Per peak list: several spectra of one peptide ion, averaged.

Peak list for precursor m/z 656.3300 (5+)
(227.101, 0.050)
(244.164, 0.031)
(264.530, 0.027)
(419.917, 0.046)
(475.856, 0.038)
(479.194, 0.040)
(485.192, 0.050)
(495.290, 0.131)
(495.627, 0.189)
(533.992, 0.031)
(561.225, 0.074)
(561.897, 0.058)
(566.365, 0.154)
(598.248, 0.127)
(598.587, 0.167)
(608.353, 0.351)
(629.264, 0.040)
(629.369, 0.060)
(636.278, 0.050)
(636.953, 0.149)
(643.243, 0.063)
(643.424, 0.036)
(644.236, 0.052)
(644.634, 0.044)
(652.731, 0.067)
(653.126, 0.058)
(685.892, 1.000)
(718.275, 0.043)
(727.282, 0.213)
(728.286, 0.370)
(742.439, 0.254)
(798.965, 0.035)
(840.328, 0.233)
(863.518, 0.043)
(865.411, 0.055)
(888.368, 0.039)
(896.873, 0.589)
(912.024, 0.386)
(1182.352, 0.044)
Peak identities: y2 +PK 244.164; y5 +PPK 566.365; y13++ 685.892; y14++ +L 742.439; y14+++ 495.290; y15++ +L 798.965; y16++ +E 863.518; y17++ +P 912.024; y17+++ 608.353; b11++ 644.236; b13++ +PA 728.286; b15+++ +PE 561.225; parent-H2O^5 652.731; internal PE 227.101; y14+++ iso1 495.627
Proposed sequence: SC(cam)DKTHTCPPC(cam)PAPELLGGPSVFLFPPKPK
Estimated probability: 90%
Formula: C148H229N37O41S3; Bond coverage: 8 of 29; Order not fixed by the main ion series: S1-C11, P12-A13, G18-F25, P26-K28, P29-K30

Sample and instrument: Fragmentation = HCD.